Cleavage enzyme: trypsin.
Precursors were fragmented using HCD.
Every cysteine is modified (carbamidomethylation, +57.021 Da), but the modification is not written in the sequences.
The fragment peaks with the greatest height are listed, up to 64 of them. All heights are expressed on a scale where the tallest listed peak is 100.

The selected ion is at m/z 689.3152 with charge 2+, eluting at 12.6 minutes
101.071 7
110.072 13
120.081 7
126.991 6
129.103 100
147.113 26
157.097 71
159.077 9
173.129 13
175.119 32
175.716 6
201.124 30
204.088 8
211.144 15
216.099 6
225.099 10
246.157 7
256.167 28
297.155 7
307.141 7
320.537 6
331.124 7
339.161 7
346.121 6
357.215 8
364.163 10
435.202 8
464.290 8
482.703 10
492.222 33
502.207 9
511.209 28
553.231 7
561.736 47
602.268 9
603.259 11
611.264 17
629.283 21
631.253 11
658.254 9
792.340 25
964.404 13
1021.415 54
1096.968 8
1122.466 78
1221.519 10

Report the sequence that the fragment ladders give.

The precursor ion at m/z 689.3152 carries charge 2+, so its neutral mass is 1376.616 Da.

In the y series, reading runs from the C-terminus and begins at water plus a proton (19.018):
y1 147.113: +128.095 = K
y2 307.141: +160.028 = C(+57.02)
y3 364.163: +57.022 = G
y4 435.202: +71.039 = A
y5 492.222: +57.020 = G
y6 629.283: +137.061 = H
y7 792.340: +163.057 = Y
y9 964.404: +172.064 = a gap (could be D + G, in either order)
y10 1021.415: +57.011 = G
y11 1122.466: +101.051 = T
y12 1221.519: +99.053 = V
From the last y ion up to MH+: 156.10 = a gap (could be R, or G + V, in either order)

b ladder, read from the N-terminal end, beginning with a proton (1.007):
b ion 157.097: +156.090 = a gap (could be R, or G + V, in either order)
b ion 256.167: +99.070 = V
b ion 357.215: +101.048 = T

Result: [156.090 Da]VTG[172.064 Da]YHGAGCK, incomplete where a mass is shown.

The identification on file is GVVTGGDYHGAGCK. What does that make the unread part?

156.090: GV, 156.090 by calculation
172.064: GD, 172.048 by calculation
Its calculated mass is 1376.614 Da, and the precursor gives 1376.616.

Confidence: firm, 99%
Annotation: immonium H 110.072; a2 129.103; y1 147.113; b2 157.097; int(TG) 159.077; int(VT-CO) 173.129; int(VT) 201.124; int(TGG) 216.099; b3 256.167; y2 307.141; int(TGGD) 331.124; int(GAGC) 346.121; b4 357.215; y3 364.163; y4 435.202; y9^2+ 482.703; y5 492.222; y10-H2O^2+ 502.207; y10^2+ 511.209; y11-NH3^2+ 553.231; y11^2+ 561.736; y12-H2O^2+ 602.268; y12^2+ 611.264; y6 629.283; y7 792.340; y9 964.404; y10 1021.415; y11 1122.466; y12 1221.519